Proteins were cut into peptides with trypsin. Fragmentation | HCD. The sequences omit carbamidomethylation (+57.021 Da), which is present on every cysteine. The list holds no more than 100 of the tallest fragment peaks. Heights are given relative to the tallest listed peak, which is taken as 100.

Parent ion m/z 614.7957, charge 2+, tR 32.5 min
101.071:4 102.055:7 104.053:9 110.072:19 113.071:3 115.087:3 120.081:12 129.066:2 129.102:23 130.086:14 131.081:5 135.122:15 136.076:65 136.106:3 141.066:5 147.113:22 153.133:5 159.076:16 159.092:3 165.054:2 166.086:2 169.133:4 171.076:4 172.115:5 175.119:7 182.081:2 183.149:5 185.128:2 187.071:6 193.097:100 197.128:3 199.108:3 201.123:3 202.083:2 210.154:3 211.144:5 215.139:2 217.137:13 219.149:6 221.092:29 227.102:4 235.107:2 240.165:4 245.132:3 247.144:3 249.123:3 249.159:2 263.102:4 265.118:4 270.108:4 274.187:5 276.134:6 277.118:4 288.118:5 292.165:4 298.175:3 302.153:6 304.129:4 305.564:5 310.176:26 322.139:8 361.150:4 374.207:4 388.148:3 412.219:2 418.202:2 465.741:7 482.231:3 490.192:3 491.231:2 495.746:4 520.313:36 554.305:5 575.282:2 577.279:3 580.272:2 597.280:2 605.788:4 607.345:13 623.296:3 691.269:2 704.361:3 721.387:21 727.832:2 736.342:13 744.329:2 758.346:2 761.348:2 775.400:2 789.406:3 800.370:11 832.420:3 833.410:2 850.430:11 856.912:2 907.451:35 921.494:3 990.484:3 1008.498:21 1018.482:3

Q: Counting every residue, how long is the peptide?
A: 11 residues.

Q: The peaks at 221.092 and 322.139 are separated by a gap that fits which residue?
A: The residue mass of threonine (T) is 101.048, which matches the gap of 101.047.

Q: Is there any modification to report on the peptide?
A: None to report.

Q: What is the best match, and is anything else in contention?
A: GYTGENSPLYK - secure

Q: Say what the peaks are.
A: 147.113 y1 | 310.176 y2 | 520.313 y4 | 607.345 y5 | 721.387 y6 | 850.430 y7 | 907.451 y8 | 1008.498 y9 | 221.092 b2 | 322.139 b3 | 129.102 y1-H2O | 130.086 y1-NH3 | 292.165 y2-H2O | 704.361 y6-NH3 | 832.420 y7-H2O | 833.410 y7-NH3 | 990.484 y9-H2O | 495.746 y9-H2O++ | 577.279 y10-H2O++ | 304.129 b3-H2O | 361.150 b4-H2O | 490.192 b5-H2O | 691.269 b7-H2O | 193.097 a2 | 605.788 precursor-H2O++ | 131.081 int. TG-CO | 141.066 int. TG-H2O | 159.076 int. TG | 183.149 int. PL-CO | 187.071 int. GE | 202.083 int. NS | 211.144 int. PL | 265.118 int. YT | 270.108 int. TGE-H2O | 288.118 int. TGE | 298.175 int. SPL | 374.207 int. PLY | 388.148 int. GENS | 412.219 int. NSPL | 102.055 imm. E | 136.076 imm. Y

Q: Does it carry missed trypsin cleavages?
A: Zero.

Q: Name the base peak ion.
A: The peak at m/z 193.097 is assigned to a2, which represents the first 2 residues (GY), charge 1+, minus CO.